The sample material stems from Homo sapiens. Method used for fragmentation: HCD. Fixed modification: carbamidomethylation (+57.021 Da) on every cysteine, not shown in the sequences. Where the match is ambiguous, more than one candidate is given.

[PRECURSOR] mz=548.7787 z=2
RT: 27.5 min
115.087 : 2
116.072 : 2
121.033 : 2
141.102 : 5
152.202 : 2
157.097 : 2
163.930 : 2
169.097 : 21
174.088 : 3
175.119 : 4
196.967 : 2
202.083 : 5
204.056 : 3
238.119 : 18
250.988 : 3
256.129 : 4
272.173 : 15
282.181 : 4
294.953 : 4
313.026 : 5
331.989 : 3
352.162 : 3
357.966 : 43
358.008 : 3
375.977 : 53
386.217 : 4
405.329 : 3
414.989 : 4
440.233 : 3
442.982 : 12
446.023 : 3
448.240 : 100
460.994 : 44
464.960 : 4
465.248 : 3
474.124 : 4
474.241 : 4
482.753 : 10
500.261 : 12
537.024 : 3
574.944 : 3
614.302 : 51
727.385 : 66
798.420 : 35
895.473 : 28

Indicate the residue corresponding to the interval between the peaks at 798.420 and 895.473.
The interval measures 97.053 and matches proline (P), residue mass 97.053.

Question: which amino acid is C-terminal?
R, arginine.

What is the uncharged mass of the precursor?
Taking the proton mass 1.00728 off the m/z and then multiplying by 2 gives 1095.543 Da.

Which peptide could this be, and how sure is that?
GGSPALNNNPR - 99%

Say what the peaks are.
y8++ = 448.240; y6 = 727.385; y5 = 614.302; y7 = 798.420; y8 = 895.473; int. PA = 169.097; int. SPA-H2O = 238.119; y2 = 272.173; y4 = 500.261; y9-H2O++ = 482.753; int. PA-CO = 141.102; b3 = 202.083; int. SPA = 256.129; int. PAL = 282.181; y3 = 386.217; y1 = 175.119; b6-H2O = 465.248; a3 = 174.088; b5-H2O = 352.162

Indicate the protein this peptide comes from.
Phospholipid phosphatase 3 (PLPP3, O14495), residues 17 to 27.